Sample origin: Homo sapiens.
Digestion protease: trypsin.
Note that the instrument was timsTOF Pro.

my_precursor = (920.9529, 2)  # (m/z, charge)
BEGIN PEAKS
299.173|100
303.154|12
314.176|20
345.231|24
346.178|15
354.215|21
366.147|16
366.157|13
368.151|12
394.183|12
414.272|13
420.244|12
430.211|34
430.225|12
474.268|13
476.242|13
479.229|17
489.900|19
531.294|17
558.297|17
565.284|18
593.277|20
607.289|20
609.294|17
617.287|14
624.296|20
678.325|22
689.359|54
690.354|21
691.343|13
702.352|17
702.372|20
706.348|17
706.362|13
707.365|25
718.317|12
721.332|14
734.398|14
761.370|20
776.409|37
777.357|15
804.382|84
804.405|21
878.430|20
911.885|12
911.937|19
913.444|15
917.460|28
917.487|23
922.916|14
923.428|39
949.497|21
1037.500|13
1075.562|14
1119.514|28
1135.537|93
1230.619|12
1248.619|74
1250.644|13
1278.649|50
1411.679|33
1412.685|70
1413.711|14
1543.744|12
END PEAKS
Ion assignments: y3 +GLR 345.231, y4 +E 474.268, y5 +G 531.294, y7 +GT 689.359, y8 +D 804.382, y9 +I 917.460, y10 +W(+31.99) 1135.537, y11 +I 1248.619, y12 +Y 1411.679, y12(2+) 706.348, b3 +VQA 299.173, b4 +M 430.211, b5 +Y 593.277, b6 +I 706.362, b8 +W(+31.99)I 1037.500, y8-NH3(2+) 394.183, y11-H2O 1230.619, a5 565.284, p-H2O(2+) 911.937, internal AMY 366.147, internal AMYI 479.229
Potential peptides:
1) VQAMYIW(+31.99)IDGTGEGLR - highly likely
Error: +4.7 ppm | Share of listed intensity explained: 46% | Cleavages seen: 10 of 15 | Protein: Glutamine synthetase (GLUL, P15104) | Location: 26-41 | Organism: Homo sapiens | Neutral mass: 1839.891 Da